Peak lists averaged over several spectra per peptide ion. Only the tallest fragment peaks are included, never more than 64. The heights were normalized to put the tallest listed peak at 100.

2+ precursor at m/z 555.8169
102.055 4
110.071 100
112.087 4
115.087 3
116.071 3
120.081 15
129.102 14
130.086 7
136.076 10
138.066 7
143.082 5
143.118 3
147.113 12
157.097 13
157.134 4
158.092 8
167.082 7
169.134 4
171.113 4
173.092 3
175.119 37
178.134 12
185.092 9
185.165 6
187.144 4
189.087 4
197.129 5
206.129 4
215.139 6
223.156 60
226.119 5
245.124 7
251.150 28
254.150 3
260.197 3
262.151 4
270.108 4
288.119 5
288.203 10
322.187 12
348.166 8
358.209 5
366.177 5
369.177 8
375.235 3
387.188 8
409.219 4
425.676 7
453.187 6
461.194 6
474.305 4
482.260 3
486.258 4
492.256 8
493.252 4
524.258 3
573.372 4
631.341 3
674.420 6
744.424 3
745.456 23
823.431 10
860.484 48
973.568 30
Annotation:
175.119 → y1 +R
262.151 → y2 +S
375.235 → y3 +L
474.305 → y4 +V
573.372 → y5 +V
674.420 → y6 +T
745.456 → y7 +A
860.484 → y8 +D
973.568 → y9 +L
251.150 → b2 +HL
366.177 → b3 +D
158.092 → y1-NH3
245.124 → y2-NH3
358.209 → y3-NH3
348.166 → b3-H2O
223.156 → a2
173.092 → internal AT
270.108 → internal DAT-H2O
288.119 → internal DAT
387.188 → internal DATV
110.071 → immonium H
112.087 → immonium R-NH3
Possible sequences:
  HLDATVVLSR (99%)
Modified residues: none; Molecular formula: C48H83N15O15; Monoisotopic mass: 1109.6193 Da; Explained intensity: 60%; Backbone bonds with an ion: 9 of 9; Protein match: ATP synthase subunit beta (atpD, P0ABB4); Order not shown by the fragments: none

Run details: Species sampled: Escherichia coli. MS/MS fragmentation: HCD.